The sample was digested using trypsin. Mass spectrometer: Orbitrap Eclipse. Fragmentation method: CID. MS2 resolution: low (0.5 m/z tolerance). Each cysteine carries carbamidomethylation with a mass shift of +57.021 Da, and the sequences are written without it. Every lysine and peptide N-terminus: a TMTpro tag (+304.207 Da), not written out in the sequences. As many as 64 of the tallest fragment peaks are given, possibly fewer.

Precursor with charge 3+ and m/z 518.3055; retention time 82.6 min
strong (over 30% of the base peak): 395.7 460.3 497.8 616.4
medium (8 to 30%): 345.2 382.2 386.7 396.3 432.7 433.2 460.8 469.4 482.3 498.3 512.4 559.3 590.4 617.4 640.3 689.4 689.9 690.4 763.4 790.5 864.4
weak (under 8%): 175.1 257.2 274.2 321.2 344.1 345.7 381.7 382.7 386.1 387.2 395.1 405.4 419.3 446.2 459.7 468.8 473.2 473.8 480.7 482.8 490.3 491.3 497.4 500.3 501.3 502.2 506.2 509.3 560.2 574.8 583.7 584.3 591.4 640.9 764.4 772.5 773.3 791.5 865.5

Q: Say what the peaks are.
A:
y1 +R 175.1
y2 +V 274.2
y3 +L 387.2
y4 +D 502.2
y5 +G 559.3
y6 +G 616.4
y7 +F 763.4
y7 2+ 382.2
y8 +T 864.4
y8 2+ 432.7
y9 2+ +V 482.3
b3 +SVV 590.4
b4 +V 689.4
b4 2+ 345.2
b5 +T 790.5
b5 2+ 395.7
b6 2+ +F 469.4
b7 2+ +G 497.8
b10 2+ +GDL 640.3
b11 2+ +V 689.9
b5-H2O 772.5
b6-H2O 2+ 460.3
precursor-H2O 3+ 512.4
y5 M+1 560.2
b3 M+1 591.4
y6 M+1 617.4
y7 M+1 764.4
b5-H2O M+1 773.3
b5 M+1 791.5
y8 M+1 865.5

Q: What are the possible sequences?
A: SVVVTFGGDLVR
P(correct): 0.99

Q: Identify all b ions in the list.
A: b3, b4, b5, b6, b7, b10 and b11.

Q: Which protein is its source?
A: Iron-sulfur cluster assembly protein SufD (KY5_1845c, A0A291Q5V2), residues 211 to 222.

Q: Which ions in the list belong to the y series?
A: y1, y2, y3, y4, y5, y6, y7, y8 and y9.